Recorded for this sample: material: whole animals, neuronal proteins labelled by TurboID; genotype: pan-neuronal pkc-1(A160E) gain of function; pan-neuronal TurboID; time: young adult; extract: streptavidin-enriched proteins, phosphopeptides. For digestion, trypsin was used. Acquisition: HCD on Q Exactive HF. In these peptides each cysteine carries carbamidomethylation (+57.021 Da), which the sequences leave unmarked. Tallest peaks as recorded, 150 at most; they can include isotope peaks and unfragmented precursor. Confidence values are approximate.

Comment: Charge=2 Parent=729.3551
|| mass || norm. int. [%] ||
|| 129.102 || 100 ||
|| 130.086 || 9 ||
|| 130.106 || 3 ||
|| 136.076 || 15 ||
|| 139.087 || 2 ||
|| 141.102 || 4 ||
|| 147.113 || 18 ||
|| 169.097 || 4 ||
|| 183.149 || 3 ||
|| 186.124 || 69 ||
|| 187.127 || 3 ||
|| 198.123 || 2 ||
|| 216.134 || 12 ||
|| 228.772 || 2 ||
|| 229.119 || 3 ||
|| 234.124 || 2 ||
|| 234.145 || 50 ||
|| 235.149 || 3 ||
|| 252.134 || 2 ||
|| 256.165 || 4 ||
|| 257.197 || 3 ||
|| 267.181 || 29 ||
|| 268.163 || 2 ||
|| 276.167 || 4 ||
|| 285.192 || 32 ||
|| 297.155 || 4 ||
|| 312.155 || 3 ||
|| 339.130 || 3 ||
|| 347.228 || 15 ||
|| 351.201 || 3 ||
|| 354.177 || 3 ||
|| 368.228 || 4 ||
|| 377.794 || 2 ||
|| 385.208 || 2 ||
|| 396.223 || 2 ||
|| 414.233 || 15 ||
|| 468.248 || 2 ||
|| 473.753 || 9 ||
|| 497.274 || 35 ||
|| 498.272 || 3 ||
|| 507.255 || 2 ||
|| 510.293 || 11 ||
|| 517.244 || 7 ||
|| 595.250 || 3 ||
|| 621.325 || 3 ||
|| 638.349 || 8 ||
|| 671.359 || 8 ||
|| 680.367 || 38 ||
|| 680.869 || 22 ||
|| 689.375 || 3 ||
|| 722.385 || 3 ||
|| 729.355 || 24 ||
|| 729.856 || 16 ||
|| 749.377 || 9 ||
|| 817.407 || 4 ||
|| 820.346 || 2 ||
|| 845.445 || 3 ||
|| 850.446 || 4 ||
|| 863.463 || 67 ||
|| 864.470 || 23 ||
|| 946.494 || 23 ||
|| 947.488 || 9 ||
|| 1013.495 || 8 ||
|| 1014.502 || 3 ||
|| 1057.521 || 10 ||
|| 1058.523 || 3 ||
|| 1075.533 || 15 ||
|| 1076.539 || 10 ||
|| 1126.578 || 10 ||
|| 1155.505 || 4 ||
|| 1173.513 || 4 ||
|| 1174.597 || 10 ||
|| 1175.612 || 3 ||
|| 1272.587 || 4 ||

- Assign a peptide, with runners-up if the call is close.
  GKVET(ph)PQQYLSK
Reliability: 99%

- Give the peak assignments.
  129.102 = y_1-H2O, 130.086 = y_1-NH3, 130.106 = y_1-H2O isotope, 136.076 = immonium Y, 147.113 = y_1, 169.097 = b_2-NH3, 186.124 = b_2, 187.127 = b_2 isotope, 216.134 = y_2-H2O, 229.119 = int(VE), 234.145 = y_2, 235.149 = y_2 isotope, 257.197 = a_3, 267.181 = b_3-H2O, 268.163 = b_3-NH3, 285.192 = b_3, 347.228 = y_3, 354.177 = int(PQQ), 396.223 = b_4-H2O, 414.233 = b_4, 473.753 = y_8-H3PO4²⁺, 497.274 = b_5-H3PO4, 507.255 = b_9-H3PO4²⁺, 510.293 = y_4, 517.244 = int(PQQY), 595.250 = b_5, 621.325 = y_5-NH3, 638.349 = y_5, 680.367 = p-H3PO4²⁺, 680.869 = p-H3PO4²⁺ isotope, 722.385 = b_7-H3PO4, 729.355 = p²⁺, 729.856 = p²⁺ isotope, 749.377 = y_6-NH3, 845.445 = y_7-H2O, 850.446 = b_8-H3PO4, 863.463 = y_7, 864.470 = y_7 isotope, 946.494 = y_8-H3PO4, 1013.495 = b_9-H3PO4, 1014.502 = b_9-H3PO4 isotope, 1075.533 = y_9-H3PO4, 1076.539 = y_9-H3PO4 isotope, 1126.578 = b_10-H3PO4, 1155.505 = y_9-H2O, 1173.513 = y_9, 1272.587 = y_10

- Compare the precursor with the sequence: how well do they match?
  The deviation from the calculated m/z of 729.3554 is -0.5 ppm.

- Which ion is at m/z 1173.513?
  The peak at m/z 1173.513 comes from y_9, that is, the last 9 residues (ETPQQYLSK), charge 1+.

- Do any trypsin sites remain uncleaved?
  1 altogether: after K2.